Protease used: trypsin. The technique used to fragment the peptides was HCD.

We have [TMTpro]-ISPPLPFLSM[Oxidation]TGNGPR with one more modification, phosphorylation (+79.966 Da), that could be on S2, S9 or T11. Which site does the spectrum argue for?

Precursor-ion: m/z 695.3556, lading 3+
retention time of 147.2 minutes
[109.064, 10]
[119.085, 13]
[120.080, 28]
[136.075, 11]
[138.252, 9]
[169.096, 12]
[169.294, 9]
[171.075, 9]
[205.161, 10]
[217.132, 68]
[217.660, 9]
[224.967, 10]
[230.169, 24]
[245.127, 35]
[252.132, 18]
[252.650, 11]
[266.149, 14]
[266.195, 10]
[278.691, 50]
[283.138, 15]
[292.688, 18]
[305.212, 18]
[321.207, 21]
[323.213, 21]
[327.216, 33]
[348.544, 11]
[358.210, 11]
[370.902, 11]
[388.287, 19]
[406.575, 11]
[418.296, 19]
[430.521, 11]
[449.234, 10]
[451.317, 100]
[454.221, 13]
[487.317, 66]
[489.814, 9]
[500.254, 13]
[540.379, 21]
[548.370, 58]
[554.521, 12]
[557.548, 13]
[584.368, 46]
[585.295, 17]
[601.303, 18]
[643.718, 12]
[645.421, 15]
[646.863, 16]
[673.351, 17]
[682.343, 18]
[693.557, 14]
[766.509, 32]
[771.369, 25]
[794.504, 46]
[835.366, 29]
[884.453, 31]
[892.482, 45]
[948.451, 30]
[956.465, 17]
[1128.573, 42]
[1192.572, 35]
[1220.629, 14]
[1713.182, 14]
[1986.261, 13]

The fragment evidence, b5 at 892.482, y9 at 948.451 and y11 at 1192.572, agrees with S2 but not with S9. b5 at 892.482, y9 at 948.451 and y11 at 1192.572: consistent with S2, not with T11. The modification is located at S2, i.e. [TMTpro]-IS[Phospho]PPLPFLSM[Oxidation]TGNGPR.

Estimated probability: 99%
Interpreted peaks: 487.317 [b2-H3PO4], 794.504 [b5-H3PO4], 584.368 [b3-H3PO4], 892.482 [b5], 1128.573 [y11-CH4SO], 1192.572 [y11], 884.453 [y9-CH4SO], 948.451 [y9], 835.366 [y8], 120.080 [F immonium], 771.369 [y8-CH4SO], 418.296 [b1], 601.303 [y6], 305.212 [tag ion], 682.343 [b3], 585.295 [b2], 500.254 [y5], 358.210 [int(LPF)]